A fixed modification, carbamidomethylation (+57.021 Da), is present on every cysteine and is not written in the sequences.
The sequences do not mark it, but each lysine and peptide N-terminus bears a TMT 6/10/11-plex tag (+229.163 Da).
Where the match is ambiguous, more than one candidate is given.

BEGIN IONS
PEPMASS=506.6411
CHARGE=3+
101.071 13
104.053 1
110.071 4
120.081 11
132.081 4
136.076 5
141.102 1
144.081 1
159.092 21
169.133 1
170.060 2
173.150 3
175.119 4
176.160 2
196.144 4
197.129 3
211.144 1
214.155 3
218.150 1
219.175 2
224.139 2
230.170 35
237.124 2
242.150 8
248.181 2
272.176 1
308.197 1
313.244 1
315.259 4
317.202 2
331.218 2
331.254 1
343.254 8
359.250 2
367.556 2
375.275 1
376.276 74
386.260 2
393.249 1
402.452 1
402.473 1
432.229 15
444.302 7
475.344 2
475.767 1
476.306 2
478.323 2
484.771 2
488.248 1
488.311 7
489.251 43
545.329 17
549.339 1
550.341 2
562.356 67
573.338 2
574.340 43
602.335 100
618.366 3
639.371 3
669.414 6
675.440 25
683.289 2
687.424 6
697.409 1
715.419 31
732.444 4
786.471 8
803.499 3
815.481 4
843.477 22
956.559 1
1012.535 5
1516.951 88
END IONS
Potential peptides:
- SDGLLQLWK: 99%
Modifications: only the fixed ones; Formula: C65[13C]8H118N14[15N]2O18; Error: -0.3 ppm; Intensity explained: 71%; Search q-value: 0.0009; Organism: Homo sapiens
Labelled peaks: 101.071 = immonium Q, 159.092 = immonium W, 214.155 = internal LQ-CO, 230.170 = tag ion, 242.150 = internal LQ, 317.202 = b_1, 359.250 = y_1-NH3, 376.276 = y_1, 432.229 = b_2, 489.251 = b_3, 545.329 = y_2-NH3, 562.356 = y_2, 574.340 = a_4, 602.335 = b_4, 675.440 = y_3, 687.424 = a_5, 697.409 = b_5-H2O, 715.419 = b_5, 786.471 = y_4-NH3, 803.499 = y_4, 815.481 = a_6, 843.477 = b_6, 956.559 = b_7

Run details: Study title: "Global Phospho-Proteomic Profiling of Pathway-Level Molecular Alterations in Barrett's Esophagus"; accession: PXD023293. Taxon: Homo sapiens. For digestion, trypsin was used. The mass spectrometer used for acquisition was Q Exactive HF-X. Processing: isotope clusters collapsed and converted to charge 1; other peaks left as measured.